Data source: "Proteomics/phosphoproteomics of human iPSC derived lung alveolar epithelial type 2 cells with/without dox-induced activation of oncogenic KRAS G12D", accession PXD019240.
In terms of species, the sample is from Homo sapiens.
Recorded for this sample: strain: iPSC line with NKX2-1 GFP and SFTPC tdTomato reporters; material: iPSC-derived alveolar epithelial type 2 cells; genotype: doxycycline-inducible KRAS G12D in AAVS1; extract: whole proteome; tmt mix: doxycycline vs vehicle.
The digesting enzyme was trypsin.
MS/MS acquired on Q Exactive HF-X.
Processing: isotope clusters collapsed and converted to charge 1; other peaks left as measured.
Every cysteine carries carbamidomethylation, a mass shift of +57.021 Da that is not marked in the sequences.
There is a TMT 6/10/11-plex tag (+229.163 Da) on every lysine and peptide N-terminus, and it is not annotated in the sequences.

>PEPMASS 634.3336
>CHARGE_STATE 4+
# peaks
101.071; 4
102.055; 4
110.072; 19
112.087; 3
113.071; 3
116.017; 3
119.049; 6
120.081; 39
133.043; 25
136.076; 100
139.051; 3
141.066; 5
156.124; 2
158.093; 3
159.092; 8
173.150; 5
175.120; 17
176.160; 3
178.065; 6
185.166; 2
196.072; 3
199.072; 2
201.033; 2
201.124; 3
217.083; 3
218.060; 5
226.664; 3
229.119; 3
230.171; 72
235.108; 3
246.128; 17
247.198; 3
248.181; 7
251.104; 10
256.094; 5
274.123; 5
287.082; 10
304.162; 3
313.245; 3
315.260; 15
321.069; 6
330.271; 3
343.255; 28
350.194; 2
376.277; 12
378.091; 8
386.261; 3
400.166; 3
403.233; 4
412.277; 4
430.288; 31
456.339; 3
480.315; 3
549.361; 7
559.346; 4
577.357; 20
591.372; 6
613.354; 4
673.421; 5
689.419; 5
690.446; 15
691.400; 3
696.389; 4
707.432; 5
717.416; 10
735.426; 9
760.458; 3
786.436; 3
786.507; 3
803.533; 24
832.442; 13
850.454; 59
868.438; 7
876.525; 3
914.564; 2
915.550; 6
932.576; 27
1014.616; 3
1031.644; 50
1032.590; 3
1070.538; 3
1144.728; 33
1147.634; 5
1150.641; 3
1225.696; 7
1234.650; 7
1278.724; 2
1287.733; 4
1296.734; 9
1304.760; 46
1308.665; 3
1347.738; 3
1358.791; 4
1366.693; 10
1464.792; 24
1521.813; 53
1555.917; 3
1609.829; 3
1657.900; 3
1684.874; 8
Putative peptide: ISFGTDYGCCIVELGKTR (confidence 0.99)
Modifications: only the fixed ones; Elemental formula: C105[13C]8H182N26[15N]2O33S2; Share of listed intensity explained: 76%; Backbone bonds with an ion: 14 of 17; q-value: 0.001; Organism: Homo sapiens; Residues the ladder does not order: G4-T5, G15-T17
Ions assigned: 102.055 -> imm E; 112.087 -> imm R-NH3; 120.081 -> imm F; 133.043 -> imm C(cam); 136.076 -> imm Y; 158.093 -> y1-NH3; 175.120 -> y1; 199.072 -> internal TD-H2O; 201.124 -> internal VE-CO; 217.083 -> internal TD; 218.060 -> internal GC; 229.119 -> internal VE; 230.171 -> cleaved tag; 235.108 -> internal SF; 246.128 -> internal CI-CO; 274.123 -> internal CI; 315.260 -> a1; 321.069 -> internal CC; 343.255 -> b1; 378.091 -> internal GCC; 412.277 -> b2-H2O; 430.288 -> b2; 549.361 -> a3; 559.346 -> b3-H2O; 577.357 -> b3; 673.421 -> y4-NH3; 690.446 -> y4; 707.432 -> a5; 717.416 -> b5-H2O; 735.426 -> b5; 786.507 -> y5-NH3; 803.533 -> y5; 832.442 -> b6-H2O; 850.454 -> b6; 914.564 -> y6-H2O; 915.550 -> y6-NH3; 932.576 -> y6; 1014.616 -> y7-NH3; 1031.644 -> y7; 1070.538 -> b8; 1144.728 -> y8; 1287.733 -> y9-NH3; 1304.760 -> y9; 1464.792 -> y10; 1521.813 -> y11; 1684.874 -> y12